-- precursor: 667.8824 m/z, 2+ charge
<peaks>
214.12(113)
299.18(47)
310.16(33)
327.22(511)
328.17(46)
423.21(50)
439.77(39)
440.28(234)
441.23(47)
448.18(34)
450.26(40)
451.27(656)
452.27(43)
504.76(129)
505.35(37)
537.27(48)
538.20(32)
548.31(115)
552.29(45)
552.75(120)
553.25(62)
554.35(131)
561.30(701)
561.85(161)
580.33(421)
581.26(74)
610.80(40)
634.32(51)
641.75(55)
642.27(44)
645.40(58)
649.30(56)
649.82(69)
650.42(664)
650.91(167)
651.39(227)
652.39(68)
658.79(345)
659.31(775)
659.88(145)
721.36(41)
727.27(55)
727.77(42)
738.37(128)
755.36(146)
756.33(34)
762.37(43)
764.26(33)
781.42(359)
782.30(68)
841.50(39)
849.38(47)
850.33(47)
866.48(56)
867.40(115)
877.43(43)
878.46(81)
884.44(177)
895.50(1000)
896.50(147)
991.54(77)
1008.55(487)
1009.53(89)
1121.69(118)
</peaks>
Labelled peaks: 451.27 (y1 +K(+304.21)), 580.33 (y2 +E), 781.42 (y4 +NS), 895.50 (y5 +N), 1008.55 (y6 +L), 504.76 (y6++), 1121.69 (y7 +L), 561.30 (y7++), 214.12 (b2 +NV), 327.22 (b3 +L), 440.28 (b4 +L), 554.35 (b5 +N), 755.36 (b7 +NS), 884.44 (b8 +E), 649.30 (y3-H2O), 877.43 (y5-H2O), 878.46 (y5-NH3), 991.54 (y6-NH3), 310.16 (b3-NH3), 423.21 (b4-NH3), 537.27 (b5-NH3), 738.37 (b7-NH3), 866.48 (b8-H2O), 867.40 (b8-NH3), 299.18 (a3), 650.42 (b6-H2O or y3-NH3), 659.31 (prec-H2O++), 441.23 (b4 isotope), 452.27 (y1 isotope), 581.26 (y2 isotope), 756.33 (b7 isotope), 782.30 (y4 isotope), 896.50 (y5 isotope), 1009.53 (y6 isotope)
Candidate sequences:
1. NVLLNNSEK(+304.21) (prob. 0.99)
Modifications: a TMTpro tag on K9
Formula: C51[13C]7H100N14[15N]2O19
Calculated mass: 1333.7526 Da
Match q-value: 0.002
Measured neutral mass: 1333.750 Da
Stretches of unproven order: N1-V2, N6-S7

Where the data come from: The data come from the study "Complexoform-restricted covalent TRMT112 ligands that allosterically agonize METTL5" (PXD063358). The material is from Homo sapiens. Recorded for this sample: strain: Ramos; material: cells; extract: streptavidin enrichment of probe-labelled proteins (protein-directed ABPP); method: TMT multiplex, MS3, Orbitrap; multiplexed conditions: DMSO or competitors FWG-1A, FWG-1B, FWG-2A, FWG-2B (50 µM, 3 h) followed by alkyne probes FWG-3A, FWG-3B, FWG-4A, FWG-4B (10 µM, 1 h); fraction: 05. Digestion was done with trypsin. Precursors were fragmented using CID. Fragment m/z values are accurate only to about 0.5.